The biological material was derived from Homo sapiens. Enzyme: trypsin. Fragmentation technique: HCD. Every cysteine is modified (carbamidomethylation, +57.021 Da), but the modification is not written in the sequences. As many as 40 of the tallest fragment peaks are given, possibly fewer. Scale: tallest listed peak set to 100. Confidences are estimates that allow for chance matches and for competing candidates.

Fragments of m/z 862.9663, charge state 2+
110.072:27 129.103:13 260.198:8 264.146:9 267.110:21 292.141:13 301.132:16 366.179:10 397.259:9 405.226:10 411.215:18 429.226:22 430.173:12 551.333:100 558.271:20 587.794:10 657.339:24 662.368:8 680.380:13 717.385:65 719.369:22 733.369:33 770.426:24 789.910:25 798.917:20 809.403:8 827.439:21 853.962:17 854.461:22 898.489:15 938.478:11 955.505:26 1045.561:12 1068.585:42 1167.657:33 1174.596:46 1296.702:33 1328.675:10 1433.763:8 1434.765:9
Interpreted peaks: 260.198 -> y2, 397.259 -> y3, 551.333 -> y5, 680.380 -> y6, 827.439 -> y7, 955.505 -> y8, 1068.585 -> y9, 1167.657 -> y10, 1296.702 -> y11, 1433.763 -> y12, 717.385 -> y12++, 798.917 -> y13++, 429.226 -> b3, 558.271 -> b4, 657.339 -> b5, 770.426 -> b6, 898.489 -> b7, 1045.561 -> b8, 1174.596 -> b9, 1328.675 -> b11, 733.369 -> b12++, 789.910 -> b13++, 129.103 -> y1-H2O, 662.368 -> y6-H2O, 938.478 -> y8-NH3, 411.215 -> b3-H2O, 853.962 -> prec-H2O++, 267.110 -> int HE, 292.141 -> int PGH, 301.132 -> int YH, 366.179 -> int HEV, 405.226 -> int PGHI, 430.173 -> int YHE, 110.072 -> H immonium, 854.461 -> prec-H2O++ isotope, 1434.765 -> y12 isotope
Candidates:
#1 KYHEVLQFEPGHIK (99%)
Modified residues: none | Molecular formula: C81H121N21O21 | Calculated monoisotopic mass: 1723.9046 Da | Precursor mass error: +7.8 ppm | Precursor neutral mass: 1723.918 Da